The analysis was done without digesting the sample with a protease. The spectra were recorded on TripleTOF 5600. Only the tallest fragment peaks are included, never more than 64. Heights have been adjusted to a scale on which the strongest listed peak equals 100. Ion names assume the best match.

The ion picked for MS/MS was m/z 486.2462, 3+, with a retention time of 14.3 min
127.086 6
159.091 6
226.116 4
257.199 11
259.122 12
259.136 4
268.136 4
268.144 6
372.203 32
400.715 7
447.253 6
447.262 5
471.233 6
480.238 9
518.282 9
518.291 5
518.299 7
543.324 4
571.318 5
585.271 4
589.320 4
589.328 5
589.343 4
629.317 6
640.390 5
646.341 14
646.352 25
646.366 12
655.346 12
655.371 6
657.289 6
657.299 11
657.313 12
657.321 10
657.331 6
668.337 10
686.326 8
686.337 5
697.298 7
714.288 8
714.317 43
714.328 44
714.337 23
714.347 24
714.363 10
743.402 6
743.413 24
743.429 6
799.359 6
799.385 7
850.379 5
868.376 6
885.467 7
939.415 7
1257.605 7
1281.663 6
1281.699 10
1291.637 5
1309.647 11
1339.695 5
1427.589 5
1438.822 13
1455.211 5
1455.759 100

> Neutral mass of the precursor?
The expression (m/z − 1.00728) × 3 evaluates to 1455.717 Da.

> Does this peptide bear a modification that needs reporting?
None to report.

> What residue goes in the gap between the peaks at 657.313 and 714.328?
The spacing comes out at 57.015. That corresponds to glycine (G), residue mass 57.021.

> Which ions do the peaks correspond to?
y5 (447.253); y6 (518.291); y7 (589.328); y8 (646.352); y9 (743.402); y9++ (372.203); y10++ (400.715); b4 (471.233); b5 (657.313); b6 (714.328); y7-H2O (571.318); y8-NH3 (629.317); b2-NH3 (268.144); b6-NH3 (697.298); b8-H2O (850.379); a6 (686.337); precursor-H2O+++ (480.238); internal PGA (226.116); Imm-W (159.091)

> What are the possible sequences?
QRDAWGPGAAKSGVG (99%)

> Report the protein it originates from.
Transferrin receptor protein 1 (TFRC, P02786), residues 408 to 422.